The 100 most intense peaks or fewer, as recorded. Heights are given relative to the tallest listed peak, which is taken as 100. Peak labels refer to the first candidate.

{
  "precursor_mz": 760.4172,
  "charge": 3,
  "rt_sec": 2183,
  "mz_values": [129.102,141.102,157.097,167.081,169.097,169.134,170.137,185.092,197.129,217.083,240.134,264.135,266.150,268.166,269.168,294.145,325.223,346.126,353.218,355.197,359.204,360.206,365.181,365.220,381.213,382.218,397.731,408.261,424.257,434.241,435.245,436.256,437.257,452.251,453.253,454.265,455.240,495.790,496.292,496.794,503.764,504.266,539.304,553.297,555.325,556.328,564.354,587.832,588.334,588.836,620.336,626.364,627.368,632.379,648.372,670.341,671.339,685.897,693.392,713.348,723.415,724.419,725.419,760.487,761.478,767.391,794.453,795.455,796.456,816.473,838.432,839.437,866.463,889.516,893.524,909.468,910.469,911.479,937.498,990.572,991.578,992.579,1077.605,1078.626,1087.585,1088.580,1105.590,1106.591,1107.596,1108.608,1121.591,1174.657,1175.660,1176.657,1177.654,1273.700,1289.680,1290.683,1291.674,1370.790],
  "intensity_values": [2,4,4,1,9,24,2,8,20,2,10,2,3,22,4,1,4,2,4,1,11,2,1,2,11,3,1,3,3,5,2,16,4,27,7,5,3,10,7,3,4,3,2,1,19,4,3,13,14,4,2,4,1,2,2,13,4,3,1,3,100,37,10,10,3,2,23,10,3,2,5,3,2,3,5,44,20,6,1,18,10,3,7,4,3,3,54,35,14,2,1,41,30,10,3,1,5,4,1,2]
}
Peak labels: y3 +PSR (359.204), y5 +PV (555.325), y6 +A (626.364), y7 +P (723.415), y8 +A (794.453), y8^2 (397.731), y9 +V (893.524), y10 +P (990.572), y10^2 (495.790), y11 +S (1077.605), y11^2 (539.304), y12 +P (1174.657), y12^2 (587.832), y14 +PV (1370.790), y14^2 (685.897), b2 +SE (217.083), b3 +E (346.126), b6 +KPV (670.341), b7 +P (767.391), b8 +A (838.432), b9 +A (909.468), b9^2 (455.240), b10^2 +P (503.764), b11 +V (1105.590), b11^2 (553.297), b13 +PS (1289.680), b11-H2O (1087.585), internal PA-CO (141.102), internal PS-CO (157.097), internal PS-H2O (167.081), internal PA (169.097), internal PV-CO (169.134), internal PS (185.092), internal PV (197.129), internal PAA (240.134), internal PAP (266.150), internal VPA (268.166), internal KPV (325.223), internal EKP (355.197), internal PVPA (365.220), internal PVPS (381.213), internal PVPAA (436.256), internal PSPVA (452.251), internal EKPV (454.265), internal PV-CO M+1 (170.137), internal VPA M+1 (269.168), y3 M+1 (360.206), internal PVPS M+1 (382.218), internal PVPAA M+1 (437.257), internal PSPVA M+1 (453.253), y10^2 M+1 (496.292), y10^2 M+2 (496.794), b10^2 M+1 (504.266), y5 M+1 (556.328), y12^2 M+1 (588.334), y12^2 M+2 (588.836), y6 M+1 (627.368), b6 M+1 (671.339), y7 M+1 (724.419), y7 M+2 (725.419), y8 M+1 (795.455), y8 M+2 (796.456), b8 M+1 (839.437), b9 M+1 (910.469), b9 M+2 (911.479), y10 M+1 (991.578), y10 M+2 (992.579), b11-H2O M+1 (1088.580), b11 M+1 (1106.591), b11 M+2 (1107.596), b11 M+3 (1108.608), y12 M+1 (1175.660), y12 M+2 (1176.657), y12 M+3 (1177.654), b13 M+1 (1290.683)
Proposed peptide: SEEKPVPAAPVPSPVAPAPVPSR
Match confidence: near certain, 99%
Alternatives: nothing close
Modifications: none | Precursor mass error: -1.0 ppm | Matched intensity: 92% | Taxon: Homo sapiens | Observed mass: 2278.230 Da | Residues whose order the peaks leave open: S1-E2, K4-V6, P19-V20, P21-R23

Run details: The material is from Homo sapiens. MS/MS fragmentation: HCD.